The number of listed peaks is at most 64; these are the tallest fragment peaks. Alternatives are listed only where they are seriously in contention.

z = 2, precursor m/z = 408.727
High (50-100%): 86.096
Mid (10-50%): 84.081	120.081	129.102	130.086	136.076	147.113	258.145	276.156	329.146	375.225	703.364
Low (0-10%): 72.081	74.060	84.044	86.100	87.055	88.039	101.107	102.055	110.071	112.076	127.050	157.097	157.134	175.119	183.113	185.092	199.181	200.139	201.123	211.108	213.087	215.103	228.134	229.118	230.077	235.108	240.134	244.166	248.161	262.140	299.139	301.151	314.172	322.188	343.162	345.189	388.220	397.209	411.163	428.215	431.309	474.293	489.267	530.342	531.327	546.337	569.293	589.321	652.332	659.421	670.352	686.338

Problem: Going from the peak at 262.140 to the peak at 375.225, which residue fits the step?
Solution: Measured gap 113.085 versus residue mass 113.084: a match to leucine or isoleucine (L/I).

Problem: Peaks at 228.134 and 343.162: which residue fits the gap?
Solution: The residue mass of asparagine (N) with deamidation is 115.027, which matches the gap of 115.028.

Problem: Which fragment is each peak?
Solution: {"147.113": "y1", "262.140": "y2", "375.225": "y3", "474.293": "y4", "589.321": "y5", "703.364": "y6", "228.134": "b2", "343.162": "b3", "129.102": "y1-H2O", "130.086": "y1-NH3", "686.338": "y6-NH3", "211.108": "b2-NH3", "652.332": "b6-H2O", "200.139": "a2", "201.123": "ID-CO internal", "215.103": "N(deam)V internal", "229.118": "ID internal", "230.077": "NN(deam) internal", "329.146": "NN(deam)V internal", "72.081": "imm V", "84.081": "imm K-NH3", "86.096": "imm L/I", "87.055": "imm N", "88.039": "imm D", "101.107": "imm K"}

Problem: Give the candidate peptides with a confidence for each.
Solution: INN(deam)VIDK (0.98)

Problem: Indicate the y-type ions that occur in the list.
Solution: y1, y2, y3, y4, y5 and y6.

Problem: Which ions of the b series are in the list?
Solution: b2 and b3.